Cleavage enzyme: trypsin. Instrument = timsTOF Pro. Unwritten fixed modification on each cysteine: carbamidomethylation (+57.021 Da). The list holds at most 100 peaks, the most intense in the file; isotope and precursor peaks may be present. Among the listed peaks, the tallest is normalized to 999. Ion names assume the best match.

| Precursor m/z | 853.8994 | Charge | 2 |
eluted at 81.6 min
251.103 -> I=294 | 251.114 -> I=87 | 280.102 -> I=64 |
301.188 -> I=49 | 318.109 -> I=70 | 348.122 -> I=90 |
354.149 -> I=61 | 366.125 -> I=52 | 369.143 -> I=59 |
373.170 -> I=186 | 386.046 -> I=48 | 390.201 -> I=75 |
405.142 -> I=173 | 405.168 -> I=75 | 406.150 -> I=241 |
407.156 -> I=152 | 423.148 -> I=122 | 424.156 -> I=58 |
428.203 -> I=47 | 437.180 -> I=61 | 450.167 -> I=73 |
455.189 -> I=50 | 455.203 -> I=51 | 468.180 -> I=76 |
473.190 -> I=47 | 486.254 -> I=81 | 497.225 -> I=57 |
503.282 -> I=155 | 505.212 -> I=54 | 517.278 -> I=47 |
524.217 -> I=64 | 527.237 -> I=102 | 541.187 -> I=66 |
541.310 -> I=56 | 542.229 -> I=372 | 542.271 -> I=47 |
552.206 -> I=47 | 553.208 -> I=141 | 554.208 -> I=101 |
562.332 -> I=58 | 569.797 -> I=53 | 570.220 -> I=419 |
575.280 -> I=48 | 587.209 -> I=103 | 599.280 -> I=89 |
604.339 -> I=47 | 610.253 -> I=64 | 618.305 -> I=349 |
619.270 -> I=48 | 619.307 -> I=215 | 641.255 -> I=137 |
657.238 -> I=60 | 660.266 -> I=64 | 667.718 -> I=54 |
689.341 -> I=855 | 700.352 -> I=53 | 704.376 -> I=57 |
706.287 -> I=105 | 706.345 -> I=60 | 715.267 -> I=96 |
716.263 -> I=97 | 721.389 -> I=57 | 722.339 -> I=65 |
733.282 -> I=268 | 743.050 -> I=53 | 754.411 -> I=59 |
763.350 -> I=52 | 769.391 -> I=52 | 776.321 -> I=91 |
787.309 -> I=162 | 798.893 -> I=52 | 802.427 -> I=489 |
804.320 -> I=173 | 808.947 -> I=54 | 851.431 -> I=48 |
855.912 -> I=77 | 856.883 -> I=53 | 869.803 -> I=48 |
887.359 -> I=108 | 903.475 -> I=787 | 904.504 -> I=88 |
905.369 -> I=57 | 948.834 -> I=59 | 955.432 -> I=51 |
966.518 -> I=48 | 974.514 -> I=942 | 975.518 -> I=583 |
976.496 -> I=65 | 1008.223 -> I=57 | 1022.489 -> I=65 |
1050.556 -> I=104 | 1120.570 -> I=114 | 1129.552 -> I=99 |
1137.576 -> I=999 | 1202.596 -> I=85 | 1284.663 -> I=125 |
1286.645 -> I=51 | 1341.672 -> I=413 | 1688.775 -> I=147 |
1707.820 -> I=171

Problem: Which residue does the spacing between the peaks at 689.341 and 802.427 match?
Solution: Gap 113.086: leucine or isoleucine (L/I), residue mass 113.084.

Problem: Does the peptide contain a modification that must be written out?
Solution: Modifications to report: none.

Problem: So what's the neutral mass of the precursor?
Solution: The neutral mass is 1705.784 Da, from (m/z − 1.00728) × 2.

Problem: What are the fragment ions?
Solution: 390.201 -> y3 +QDK | 503.282 -> y4 +L | 618.305 -> y5 +D | 689.341 -> y6 +A | 802.427 -> y7 +I | 903.475 -> y8 +T | 974.514 -> y9 +A | 1137.576 -> y10 +Y | 1284.663 -> y11 +F | 1341.672 -> y12 +G | 366.125 -> b3 +DYS | 423.148 -> b4 +G | 570.220 -> b5 +F | 733.282 -> b6 +Y | 804.320 -> b7 +A | 905.369 -> b8 +T | 373.170 -> y3-NH3 | 486.254 -> y4-NH3 | 1120.570 -> y10-NH3 | 706.345 -> y13-NH3^2 | 348.122 -> b3-H2O | 405.142 -> b4-H2O | 552.206 -> b5-H2O | 715.267 -> b6-H2O | 887.359 -> b8-H2O | 251.103 -> a2 | 776.321 -> a7 | 455.189 -> int. YSGF | 619.307 -> y5 M+1 | 975.518 -> y9 M+1

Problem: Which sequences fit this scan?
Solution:
  DYSGFYATIADLQDK 0.99

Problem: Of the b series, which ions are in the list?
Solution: b3, b4, b5, b6, b7 and b8.

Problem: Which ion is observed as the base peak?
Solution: What appears at m/z 1137.576 is y10, namely the last 10 residues (YATIADLQDK), charge 1+.